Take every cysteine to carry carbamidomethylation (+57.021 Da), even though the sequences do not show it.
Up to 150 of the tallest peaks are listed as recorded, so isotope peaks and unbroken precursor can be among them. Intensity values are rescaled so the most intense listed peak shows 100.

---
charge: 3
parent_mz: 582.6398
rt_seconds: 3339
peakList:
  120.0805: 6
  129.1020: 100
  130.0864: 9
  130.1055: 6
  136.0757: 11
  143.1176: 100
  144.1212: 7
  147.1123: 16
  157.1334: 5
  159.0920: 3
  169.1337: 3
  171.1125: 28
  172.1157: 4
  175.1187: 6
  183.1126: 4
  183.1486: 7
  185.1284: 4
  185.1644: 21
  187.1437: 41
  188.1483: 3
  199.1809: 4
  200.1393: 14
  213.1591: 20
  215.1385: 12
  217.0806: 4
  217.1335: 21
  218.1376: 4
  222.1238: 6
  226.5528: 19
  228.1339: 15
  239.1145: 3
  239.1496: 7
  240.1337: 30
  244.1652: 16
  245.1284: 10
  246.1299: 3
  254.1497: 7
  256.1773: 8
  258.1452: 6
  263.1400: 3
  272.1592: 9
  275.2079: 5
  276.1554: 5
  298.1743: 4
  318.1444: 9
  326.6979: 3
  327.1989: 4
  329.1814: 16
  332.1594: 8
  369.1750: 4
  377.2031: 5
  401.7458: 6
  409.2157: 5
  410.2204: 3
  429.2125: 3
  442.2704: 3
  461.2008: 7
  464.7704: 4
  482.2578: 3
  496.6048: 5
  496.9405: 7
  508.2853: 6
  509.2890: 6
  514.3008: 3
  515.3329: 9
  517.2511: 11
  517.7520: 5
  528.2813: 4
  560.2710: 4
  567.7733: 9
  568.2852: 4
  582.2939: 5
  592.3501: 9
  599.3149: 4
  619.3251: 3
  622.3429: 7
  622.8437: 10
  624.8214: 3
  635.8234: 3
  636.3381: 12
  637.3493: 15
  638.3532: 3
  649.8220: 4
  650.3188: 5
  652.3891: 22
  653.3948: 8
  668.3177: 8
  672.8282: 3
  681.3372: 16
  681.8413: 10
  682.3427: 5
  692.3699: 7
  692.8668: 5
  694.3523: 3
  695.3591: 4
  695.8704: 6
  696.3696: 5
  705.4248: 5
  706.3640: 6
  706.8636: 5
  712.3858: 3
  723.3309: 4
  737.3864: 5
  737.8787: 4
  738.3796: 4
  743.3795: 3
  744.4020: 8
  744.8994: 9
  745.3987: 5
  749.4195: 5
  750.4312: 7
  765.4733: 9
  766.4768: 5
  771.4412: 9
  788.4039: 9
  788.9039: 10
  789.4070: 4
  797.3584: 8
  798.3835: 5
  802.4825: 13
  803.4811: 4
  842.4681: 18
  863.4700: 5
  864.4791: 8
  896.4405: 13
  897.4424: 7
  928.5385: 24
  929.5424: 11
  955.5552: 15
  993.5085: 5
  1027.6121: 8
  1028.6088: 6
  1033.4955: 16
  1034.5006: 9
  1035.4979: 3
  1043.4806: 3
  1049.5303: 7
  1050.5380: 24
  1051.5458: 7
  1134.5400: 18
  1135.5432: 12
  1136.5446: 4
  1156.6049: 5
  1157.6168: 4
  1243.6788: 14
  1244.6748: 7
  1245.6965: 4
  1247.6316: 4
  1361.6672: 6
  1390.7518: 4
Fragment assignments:
- 129.1020: y1-H2O
- 130.0864: y1-NH3
- 130.1055: y1-H2O 13C
- 136.0757: Y immonium
- 143.1176: a2
- 144.1212: a2 13C
- 147.1123: y1
- 171.1125: b2
- 172.1157: b2 13C
- 244.1652: a3
- 254.1497: b3-H2O
- 258.1452: y2-H2O
- 272.1592: b3
- 276.1554: y2
- 329.1814: internal TIN
- 377.2031: y3
- 482.2578: b5-NH3
- 517.2511: y8^2
- 517.7520: y8^2 13C
- 567.7733: y9^2
- 650.3188: y5-H2O
- 668.3177: y5
- 672.8282: y11-NH3^2
- 681.3372: y11^2
- 681.8413: y11^2 13C
- 682.3427: y11^2 13C2
- 737.8787: y12^2
- 738.3796: y12^2 13C
- 788.4039: y13^2
- 788.9039: y13^2 13C
- 789.4070: y13^2 13C2
- 797.3584: y6
- 896.4405: y7
- 897.4424: y7 13C
- 1033.4955: y8
- 1034.5006: y8 13C
- 1035.4979: y8 13C2
- 1134.5400: y9
- 1135.5432: y9 13C
- 1136.5446: y9 13C2
- 1247.6316: y10
- 1361.6672: y11
Likeliest peptide: GITINITHVEYQTEK
How sure: confident
Mods: none; Formula: C77H124N20O26; Calculated monoisotopic mass: 1744.8996 Da; Error: -1.1 ppm; Explained intensity: 40%; Cleavages seen: 12 of 14; Protein: Elongation factor Tu (tuf, H9UD99); Protein's organism: Fervidobacterium pennivorans; Stretches of unproven order: G1-I2, Y11-Q12
Probably mixed in: EKPFSEVYIHQLVR [z=3] - y1 175.1187, y4 515.3329, y5 652.3891, y6 765.4733, y7 928.5385, y10 1243.6788, y11 1390.7518

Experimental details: The biological material was derived from Fervidobacterium pennivorans DSM 9078. Sample details: strain: DSM 9078; genome: CP003260. enzyme=trypsin. Tandem mass spectra were obtained on Orbitrap Exploris 480.